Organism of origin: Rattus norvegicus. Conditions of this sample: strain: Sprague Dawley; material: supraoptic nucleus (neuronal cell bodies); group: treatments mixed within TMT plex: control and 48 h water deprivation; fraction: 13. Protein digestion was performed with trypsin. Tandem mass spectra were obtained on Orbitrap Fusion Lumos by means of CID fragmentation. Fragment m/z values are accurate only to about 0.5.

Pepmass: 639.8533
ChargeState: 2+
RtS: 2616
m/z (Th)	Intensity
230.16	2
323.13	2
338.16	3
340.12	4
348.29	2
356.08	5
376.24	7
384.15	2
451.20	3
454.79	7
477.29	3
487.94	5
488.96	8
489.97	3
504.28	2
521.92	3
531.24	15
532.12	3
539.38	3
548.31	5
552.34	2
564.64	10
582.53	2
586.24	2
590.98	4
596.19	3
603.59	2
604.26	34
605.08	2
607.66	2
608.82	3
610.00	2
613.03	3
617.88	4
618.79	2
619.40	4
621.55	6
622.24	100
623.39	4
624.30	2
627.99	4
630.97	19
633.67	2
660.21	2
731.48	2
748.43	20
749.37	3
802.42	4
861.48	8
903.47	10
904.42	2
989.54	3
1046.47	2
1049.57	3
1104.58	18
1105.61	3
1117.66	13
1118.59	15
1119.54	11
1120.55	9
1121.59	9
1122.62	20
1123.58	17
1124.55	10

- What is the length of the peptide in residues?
  Its length is 9 residues.

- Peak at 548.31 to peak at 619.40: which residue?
  The two peaks differ by 71.09; this matches alanine (A), residue mass 71.04.

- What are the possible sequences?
  [TMTpro]-ATAAELQDR
ID confidence: near certain, 99%

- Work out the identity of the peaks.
  748.43 is b5, 630.97 is prec-18^2+, 1104.58 is b8, 531.24 is y4, 903.47 is y8, 861.48 is b6, 376.24 is b1, 548.31 is b3, 802.42 is y7, 619.40 is b4, 749.37 is b5 isotope, 532.12 is y4 isotope, 1105.61 is b8 isotope, 989.54 is b7, 477.29 is b2, 904.42 is y8 isotope, 348.29 is a1

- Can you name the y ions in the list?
  y4, y7 and y8.

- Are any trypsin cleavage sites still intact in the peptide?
  No, none.

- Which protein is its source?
  Coiled-coil and C2 domain containing 2A (Cc2d2a, A0A0G2K9D9), residues 1503 to 1511.